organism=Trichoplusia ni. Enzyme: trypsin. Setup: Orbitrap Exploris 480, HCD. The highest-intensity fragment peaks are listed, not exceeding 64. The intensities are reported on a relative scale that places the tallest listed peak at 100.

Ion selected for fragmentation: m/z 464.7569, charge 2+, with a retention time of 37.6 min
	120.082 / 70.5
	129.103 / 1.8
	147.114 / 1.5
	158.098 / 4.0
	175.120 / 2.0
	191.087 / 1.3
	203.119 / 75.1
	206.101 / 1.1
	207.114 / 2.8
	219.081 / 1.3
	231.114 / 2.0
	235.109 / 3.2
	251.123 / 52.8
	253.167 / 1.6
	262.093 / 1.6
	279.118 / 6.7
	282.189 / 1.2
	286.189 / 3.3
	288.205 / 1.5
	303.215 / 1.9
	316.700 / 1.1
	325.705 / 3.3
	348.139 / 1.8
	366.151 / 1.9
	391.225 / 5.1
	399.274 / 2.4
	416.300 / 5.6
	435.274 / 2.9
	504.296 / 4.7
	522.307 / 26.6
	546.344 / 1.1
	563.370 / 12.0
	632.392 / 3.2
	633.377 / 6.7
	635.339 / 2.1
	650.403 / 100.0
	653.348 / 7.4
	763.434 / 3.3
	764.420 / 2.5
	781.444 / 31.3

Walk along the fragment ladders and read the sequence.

The precursor at m/z 464.7569 with charge 2+ has a neutral mass of 927.499 Da.

y fragments, read from the C-terminus, starting with one water and one proton (19.018):
y1 147.114: +128.096 = K
y2 303.215: +156.101 = R
y3 416.300: +113.085 = L/I
y4 563.370: +147.070 = F
y5 650.403: +87.033 = S
y6 781.444: +131.041 = M
What is left from the last y ion to MH+: 147.06 = F

From a start of one proton (1.007), the b ions read from the N-terminal end:
b2 279.118: +278.111 = possibly F + M
b3 366.151: +87.033 = S

FMSFLRK, calculated mass 927.500 Da, is the peptide that was matched. Telling L from I takes more than these masses.

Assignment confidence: 99%
Explained peaks: {"147.11": "y1", "303.22": "y2", "416.30": "y3", "563.37": "y4", "282.19": "y4^2+", "650.40": "y5", "325.71": "y5^2+", "781.44": "y6", "391.23": "y6^2+", "279.12": "b2", "366.15": "b3", "129.10": "y1-H2O", "286.19": "y2-NH3", "399.27": "y3-NH3", "546.34": "y4-NH3", "632.39": "y5-H2O", "633.38": "y5-NH3", "316.70": "y5-H2O^2+", "763.43": "y6-H2O", "764.42": "y6-NH3", "348.14": "b3-H2O", "251.12": "a2", "191.09": "int. MS-CO", "207.11": "int. SF-CO", "219.08": "int. MS", "235.11": "int. SF", "504.30": "int. SFLR", "120.08": "Imm-F"}